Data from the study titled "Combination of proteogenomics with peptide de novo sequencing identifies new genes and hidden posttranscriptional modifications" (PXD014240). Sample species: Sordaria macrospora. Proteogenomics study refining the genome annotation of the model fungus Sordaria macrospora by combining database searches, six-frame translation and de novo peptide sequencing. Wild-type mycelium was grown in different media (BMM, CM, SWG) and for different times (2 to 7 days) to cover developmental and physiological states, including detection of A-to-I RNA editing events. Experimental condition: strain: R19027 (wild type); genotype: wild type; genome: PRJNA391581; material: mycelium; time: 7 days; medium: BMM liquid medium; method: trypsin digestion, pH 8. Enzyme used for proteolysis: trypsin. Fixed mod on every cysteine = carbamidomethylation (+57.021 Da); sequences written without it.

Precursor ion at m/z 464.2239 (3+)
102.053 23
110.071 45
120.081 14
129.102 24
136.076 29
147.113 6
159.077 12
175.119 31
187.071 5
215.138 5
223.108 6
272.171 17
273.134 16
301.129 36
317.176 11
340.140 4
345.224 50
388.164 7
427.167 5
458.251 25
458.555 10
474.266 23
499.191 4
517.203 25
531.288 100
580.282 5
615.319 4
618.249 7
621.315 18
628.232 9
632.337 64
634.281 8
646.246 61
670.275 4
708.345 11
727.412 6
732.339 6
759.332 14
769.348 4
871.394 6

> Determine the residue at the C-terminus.
The residue is arginine (R).

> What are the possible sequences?
HYSEELTGEGIR (near certain, 99%)

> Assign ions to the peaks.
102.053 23 ?
110.071 45 Imm-H
120.081 14 ?
129.102 24 ?
136.076 29 Imm-Y
147.113 6 ?
159.077 12 int(TG)
175.119 31 y1
187.071 5 int(GE)
215.138 5 int(LT)
223.108 6 ?
272.171 17 ?
273.134 16 a2
301.129 36 b2
317.176 11 ?
340.140 4 ?
345.224 50 y3
388.164 7 b3
427.167 5 ?
458.251 25 ?
458.555 10 ?
474.266 23 y4
499.191 4 b4-H2O
517.203 25 b4
531.288 100 y5
580.282 5 ?
615.319 4 ?
618.249 7 a5
621.315 18 ?
628.232 9 b5-H2O
632.337 64 y6
634.281 8 ?
646.246 61 b5
670.275 4 ?
708.345 11 ?
727.412 6 y7-H2O
732.339 6 ?
759.332 14 b6
769.348 4 ?
871.394 6 ?

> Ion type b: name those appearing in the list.
b2, b3, b4, b5 and b6.

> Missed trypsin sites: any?
No.